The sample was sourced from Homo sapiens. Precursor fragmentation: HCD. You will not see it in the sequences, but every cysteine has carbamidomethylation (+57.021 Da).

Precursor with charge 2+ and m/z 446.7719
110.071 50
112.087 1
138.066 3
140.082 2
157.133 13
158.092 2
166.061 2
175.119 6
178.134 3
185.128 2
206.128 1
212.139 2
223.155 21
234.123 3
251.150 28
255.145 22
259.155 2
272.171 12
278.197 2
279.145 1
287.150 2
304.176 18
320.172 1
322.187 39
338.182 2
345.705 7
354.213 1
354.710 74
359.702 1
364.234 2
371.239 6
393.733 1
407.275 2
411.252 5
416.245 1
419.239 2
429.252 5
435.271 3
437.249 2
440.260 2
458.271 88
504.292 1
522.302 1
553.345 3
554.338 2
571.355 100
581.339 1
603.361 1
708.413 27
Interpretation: ALHLSVPR
Assignment confidence: 0.99
Formula: C40H69N13O10 | Theoretical neutral mass: 891.5290 Da | Precursor mass error: +0.2 ppm | Matched intensity: 93% | Bond coverage: 7 of 7 | Protein's organism: Homo sapiens | Neutral mass: 891.529 Da | Residues whose order the peaks leave open: none
Annotated peaks: 175.119 -> y1+; 272.171 -> y2+; 371.239 -> y3+; 458.271 -> y4+; 571.355 -> y5+; 708.413 -> y6+; 354.710 -> y6++; 411.252 -> y7++; 185.128 -> b2+; 322.187 -> b3+; 435.271 -> b4+; 522.302 -> b5+; 158.092 -> y1-NH3+; 255.145 -> y2-NH3+; 354.213 -> y3-NH3+; 440.260 -> y4-H2O+; 553.345 -> y5-H2O+; 345.705 -> y6-H2O++; 304.176 -> b3-H2O+; 504.292 -> b5-H2O+; 603.361 -> b6-H2O+; 157.133 -> a2+; 407.275 -> a4+; 223.155 -> int LH-CO; 251.150 -> int LH; 320.172 -> int HLS-H2O; 338.182 -> int HLS; 364.234 -> int LHL; 437.249 -> int HLSV; 110.071 -> immonium H; 112.087 -> immonium R-NH3